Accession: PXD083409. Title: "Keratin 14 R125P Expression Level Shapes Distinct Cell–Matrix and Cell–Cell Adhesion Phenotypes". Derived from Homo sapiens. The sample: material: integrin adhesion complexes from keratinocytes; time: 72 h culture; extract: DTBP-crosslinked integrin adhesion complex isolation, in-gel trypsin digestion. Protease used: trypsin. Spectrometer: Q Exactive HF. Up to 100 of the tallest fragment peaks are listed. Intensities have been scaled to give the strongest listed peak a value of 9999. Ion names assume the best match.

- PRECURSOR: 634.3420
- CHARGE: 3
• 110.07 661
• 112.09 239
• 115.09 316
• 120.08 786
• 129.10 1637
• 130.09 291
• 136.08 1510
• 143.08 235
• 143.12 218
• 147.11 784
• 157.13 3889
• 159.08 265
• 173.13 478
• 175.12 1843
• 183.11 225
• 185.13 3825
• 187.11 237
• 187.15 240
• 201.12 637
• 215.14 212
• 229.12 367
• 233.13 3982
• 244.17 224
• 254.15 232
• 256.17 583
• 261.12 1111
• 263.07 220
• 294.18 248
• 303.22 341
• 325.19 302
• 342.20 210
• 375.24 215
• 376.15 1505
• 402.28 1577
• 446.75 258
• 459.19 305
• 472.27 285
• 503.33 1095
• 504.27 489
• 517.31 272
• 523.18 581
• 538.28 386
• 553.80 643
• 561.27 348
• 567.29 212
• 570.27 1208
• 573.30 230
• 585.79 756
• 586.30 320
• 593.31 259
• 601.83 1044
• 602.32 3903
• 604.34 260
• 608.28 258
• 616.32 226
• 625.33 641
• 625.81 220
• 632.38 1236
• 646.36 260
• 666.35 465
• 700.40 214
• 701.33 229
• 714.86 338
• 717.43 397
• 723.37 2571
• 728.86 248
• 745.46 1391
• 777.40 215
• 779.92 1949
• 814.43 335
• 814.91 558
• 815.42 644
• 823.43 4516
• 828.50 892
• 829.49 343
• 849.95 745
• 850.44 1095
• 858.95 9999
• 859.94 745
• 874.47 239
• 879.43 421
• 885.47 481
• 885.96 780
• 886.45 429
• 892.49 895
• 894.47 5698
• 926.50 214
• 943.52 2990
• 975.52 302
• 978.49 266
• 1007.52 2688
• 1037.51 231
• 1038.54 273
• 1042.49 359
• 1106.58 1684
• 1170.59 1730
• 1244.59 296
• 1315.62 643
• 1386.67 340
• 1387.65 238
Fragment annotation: 858.95 -> y15++, 894.47 -> y16++, 823.43 -> y14++, 157.13 -> a2+, 185.13 -> b2+, 723.37 -> y12++, 779.92 -> y13++, 175.12 -> y1+, 402.28 -> y3+, 850.44 -> y15-NH3++, 601.83 -> y10++, 885.96 -> y16-NH3++, 849.95 -> y15-H2O++, 815.42 -> y14-NH3++ iso1, 201.12 -> internal SL, 256.17 -> b3+, 814.91 -> y14-NH3++, 885.47 -> y16-H2O++, 173.13 -> internal SL-CO, 666.35 -> y11++, 717.43 -> y6+, 714.86 -> y12-NH3++, 115.09 -> internal AA-CO, 975.52 -> y8+, 325.19 -> b4-H2O+, 517.31 -> y4+, 159.08 -> internal AS, 604.34 -> y5+, 593.31 -> y10-NH3++, 112.09 -> R-NH3 immonium, 143.08 -> internal AA, 183.11 -> internal SL-H2O, 700.40 -> y6-NH3+
Candidates, best first:
  LAASLNEARQ(deam)ELSDKVR (confidence 98%)
Modifications: deamidation on Q10; Molecular formula: C79H137N25O29; Precursor mass error: +1.5 ppm; Bonds covered: 13 of 16; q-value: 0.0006; Species: Homo sapiens; Neutral mass: 1900.004 Da; Order not shown by the fragments: A8-R9, Q10-E11, K15-V16